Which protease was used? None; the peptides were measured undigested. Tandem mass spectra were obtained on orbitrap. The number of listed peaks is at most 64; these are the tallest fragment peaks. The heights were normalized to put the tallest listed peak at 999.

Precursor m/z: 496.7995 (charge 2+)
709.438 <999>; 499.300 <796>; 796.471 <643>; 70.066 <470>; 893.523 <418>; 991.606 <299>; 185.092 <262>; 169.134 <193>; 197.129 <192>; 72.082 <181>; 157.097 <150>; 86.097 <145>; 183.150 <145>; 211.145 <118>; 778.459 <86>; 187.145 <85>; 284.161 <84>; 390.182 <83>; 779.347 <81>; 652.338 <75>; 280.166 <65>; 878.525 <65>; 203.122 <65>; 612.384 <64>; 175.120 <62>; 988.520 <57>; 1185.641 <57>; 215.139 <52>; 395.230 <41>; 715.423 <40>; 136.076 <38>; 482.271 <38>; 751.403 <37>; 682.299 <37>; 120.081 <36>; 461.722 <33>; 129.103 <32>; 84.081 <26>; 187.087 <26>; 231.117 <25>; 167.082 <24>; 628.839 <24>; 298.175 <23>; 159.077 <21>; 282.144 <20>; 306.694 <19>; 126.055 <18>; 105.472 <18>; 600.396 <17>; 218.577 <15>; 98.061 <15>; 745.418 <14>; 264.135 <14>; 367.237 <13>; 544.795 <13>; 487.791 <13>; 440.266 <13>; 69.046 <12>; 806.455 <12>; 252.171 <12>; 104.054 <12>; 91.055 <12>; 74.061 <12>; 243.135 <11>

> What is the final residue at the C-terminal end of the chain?
Arginine [R].

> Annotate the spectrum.
175.12,y1 +R
499.30,y4 +PVQ
612.38,y5 +I
306.69,y5(2+)
709.44,y6 +P
796.47,y7 +S
893.52,y8 +P
197.13,b2 +VP
284.16,b3 +S
482.27,y4-NH3
778.46,y7-H2O
169.13,a2
487.79,parent-H2O(2+)
157.10,internal-PS-CO
167.08,internal-PS-H2O
183.15,internal-PI-CO
185.09,internal-PS
211.15,internal-PI
264.14,internal-PSP-H2O
280.17,internal-SPI-H2O
282.14,internal-PSP
298.18,internal-SPI
395.23,internal-PSPI
70.07,imm. P
72.08,imm. V
86.10,imm. L/I

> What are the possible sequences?
VPSPIPVQR
Estimated confidence: almost certain, 99%

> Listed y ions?
y1, y4, y5, y6, y7 and y8.

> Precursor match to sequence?
Calc. m/z 496.7980, error +3.0 ppm.

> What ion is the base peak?
The peak at m/z 709.438 is the ion y6, which here means the last 6 residues (PIPVQR), charge 1+.

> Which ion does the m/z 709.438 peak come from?
At m/z 709.438 the ion is y6, which denotes the last 6 residues (PIPVQR), charge 1+.